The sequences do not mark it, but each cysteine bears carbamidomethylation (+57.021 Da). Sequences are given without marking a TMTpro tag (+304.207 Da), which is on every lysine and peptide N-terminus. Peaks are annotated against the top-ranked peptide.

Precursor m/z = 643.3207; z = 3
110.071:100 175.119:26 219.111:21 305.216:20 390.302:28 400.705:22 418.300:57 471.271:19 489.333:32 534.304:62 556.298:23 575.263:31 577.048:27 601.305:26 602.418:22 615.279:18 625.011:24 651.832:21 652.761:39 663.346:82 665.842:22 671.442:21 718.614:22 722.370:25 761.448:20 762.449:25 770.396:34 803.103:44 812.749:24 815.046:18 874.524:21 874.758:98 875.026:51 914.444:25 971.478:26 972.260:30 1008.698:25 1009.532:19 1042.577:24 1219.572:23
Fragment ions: y1 175.12, b1 418.30, b2 489.33, b3 602.42, b4 762.45, b8^2 601.31, b9^2 665.84, b10^2 722.37, y4-CH4SO 534.30, y5-CH4SO 663.35, y7-CH4SO 914.44, a1 390.30, immonium H 110.07, intact tag 305.22
Top candidate: LALCMGNHELYM[Oxidation]R (fairly confident)
PTMs: oxidation on M12; Molecular formula: C76[13C]7H135N21[15N]2O23S3; Calculated monoisotopic mass: 1926.9439 Da; Precursor mass error: -1.9 ppm; Measured neutral mass: 1926.940 Da; Residues the ladder does not order: M5-H8, Y11-M12

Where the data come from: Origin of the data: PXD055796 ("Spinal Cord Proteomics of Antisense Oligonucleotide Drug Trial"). The sample analysed here came from Homo sapiens. The sample: run type: fraction series; material: spinal cord tissue; extract: high-pH reversed-phase peptide fraction; fraction: 06. The digestion used trypsin. These are HCD spectra acquired on Orbitrap Astral.